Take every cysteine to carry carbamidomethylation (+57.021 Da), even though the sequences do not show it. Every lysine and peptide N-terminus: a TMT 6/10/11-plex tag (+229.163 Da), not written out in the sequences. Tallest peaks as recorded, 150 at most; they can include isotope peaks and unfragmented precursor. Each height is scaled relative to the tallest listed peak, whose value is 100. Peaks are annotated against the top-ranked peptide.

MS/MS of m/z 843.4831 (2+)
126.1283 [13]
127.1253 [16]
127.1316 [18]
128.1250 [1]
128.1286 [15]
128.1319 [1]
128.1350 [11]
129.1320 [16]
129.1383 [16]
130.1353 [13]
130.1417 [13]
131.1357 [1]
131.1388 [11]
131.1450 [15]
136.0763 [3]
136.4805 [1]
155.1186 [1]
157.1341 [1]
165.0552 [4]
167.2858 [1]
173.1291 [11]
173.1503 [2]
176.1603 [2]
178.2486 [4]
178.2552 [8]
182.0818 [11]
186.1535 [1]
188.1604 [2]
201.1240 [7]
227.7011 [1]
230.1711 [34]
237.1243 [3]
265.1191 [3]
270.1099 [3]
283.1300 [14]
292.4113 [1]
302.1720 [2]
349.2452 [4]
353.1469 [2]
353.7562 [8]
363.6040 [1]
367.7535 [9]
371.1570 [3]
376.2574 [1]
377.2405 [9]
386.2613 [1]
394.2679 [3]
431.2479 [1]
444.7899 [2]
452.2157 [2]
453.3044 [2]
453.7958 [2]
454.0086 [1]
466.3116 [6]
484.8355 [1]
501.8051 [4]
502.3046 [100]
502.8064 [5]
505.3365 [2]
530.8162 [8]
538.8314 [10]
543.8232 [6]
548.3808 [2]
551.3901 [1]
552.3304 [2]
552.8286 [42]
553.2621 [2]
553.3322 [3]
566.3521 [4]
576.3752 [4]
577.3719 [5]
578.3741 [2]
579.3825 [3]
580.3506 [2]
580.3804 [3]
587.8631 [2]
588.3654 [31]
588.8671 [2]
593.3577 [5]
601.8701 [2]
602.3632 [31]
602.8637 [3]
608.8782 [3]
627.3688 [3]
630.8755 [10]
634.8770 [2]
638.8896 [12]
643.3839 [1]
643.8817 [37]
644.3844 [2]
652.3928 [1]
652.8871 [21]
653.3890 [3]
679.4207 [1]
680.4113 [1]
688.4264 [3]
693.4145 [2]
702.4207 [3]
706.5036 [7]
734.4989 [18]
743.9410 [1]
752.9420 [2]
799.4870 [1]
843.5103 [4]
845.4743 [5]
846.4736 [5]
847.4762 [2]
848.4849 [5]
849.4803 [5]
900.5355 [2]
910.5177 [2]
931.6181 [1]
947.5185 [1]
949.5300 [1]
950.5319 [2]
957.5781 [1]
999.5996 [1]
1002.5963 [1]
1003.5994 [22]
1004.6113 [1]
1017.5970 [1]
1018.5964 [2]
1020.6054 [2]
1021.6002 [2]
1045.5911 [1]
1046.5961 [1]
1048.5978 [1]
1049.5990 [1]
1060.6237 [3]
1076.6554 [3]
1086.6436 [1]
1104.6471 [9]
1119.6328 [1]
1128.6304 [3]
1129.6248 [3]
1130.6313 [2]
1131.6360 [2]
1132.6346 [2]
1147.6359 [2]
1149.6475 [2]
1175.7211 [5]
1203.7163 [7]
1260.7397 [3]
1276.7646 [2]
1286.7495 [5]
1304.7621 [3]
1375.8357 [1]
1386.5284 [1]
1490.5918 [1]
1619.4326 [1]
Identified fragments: [(126.1283, "tag reporter"), (127.1253, "tag reporter"), (127.1316, "tag reporter"), (128.1250, "tag reporter"), (128.1286, "tag reporter"), (128.1319, "tag reporter"), (128.1350, "tag reporter"), (129.1320, "tag reporter"), (129.1383, "tag reporter"), (130.1353, "tag reporter"), (130.1417, "tag reporter"), (131.1357, "tag reporter"), (131.1388, "tag reporter"), (131.1450, "tag reporter"), (136.0763, "immonium Y"), (173.1291, "TV-CO internal"), (182.0818, "y1"), (201.1240, "TV internal"), (230.1711, "cleaved tag"), (265.1191, "y2-H2O"), (270.1099, "PGD internal"), (283.1300, "y2"), (302.1720, "TVT internal"), (349.2452, "a1"), (371.1570, "PGDT internal"), (377.2405, "b1"), (502.3046, "b5^2"), (502.8064, "b5^2+i"), (543.8232, "b6-H2O^2"), (552.8286, "b6^2"), (553.3322, "b6^2+i"), (593.3577, "b7-H2O^2"), (602.3632, "b7^2"), (602.8637, "b7^2+i"), (627.3688, "KPGD internal"), (643.8817, "b8-H2O^2"), (644.3844, "b8-H2O^2+i"), (652.8871, "b8^2"), (653.3890, "b8^2+i"), (693.4145, "b9-H2O^2"), (702.4207, "b9^2"), (706.5036, "a2"), (734.4989, "b2"), (743.9410, "b10-H2O^2"), (752.9420, "b10^2"), (1003.5994, "b5"), (1004.6113, "b5+i"), (1076.6554, "a6"), (1086.6436, "b6-H2O"), (1104.6471, "b6"), (1175.7211, "a7"), (1203.7163, "b7"), (1276.7646, "a8"), (1286.7495, "b8-H2O"), (1304.7621, "b8")]
Suggested sequence: FKPGDTVTVTY
P(correct): 99%
Modifications: only the fixed ones | Molecular formula: C73[13C]8H126N14[15N]2O22 | Mass error: +4.4 ppm | Intensity explained: 69% | Bond coverage: 8 of 10 | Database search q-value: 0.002 | From protein: 2-alkenal reductase (Dhaf_4915, B8G0H3) | Organism: Desulfitobacterium hafniense

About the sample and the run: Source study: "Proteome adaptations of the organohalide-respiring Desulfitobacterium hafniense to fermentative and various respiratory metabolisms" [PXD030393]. Taxon: Desulfitobacterium hafniense DCB-2. Experimental condition: strain: DCB-2; material: cells; extract: OFF-Gel peptide fraction; fraction: 06. Digestion protease: trypsin. The instrument in this experiment was Orbitrap Fusion Lumos; ions were fragmented by HCD.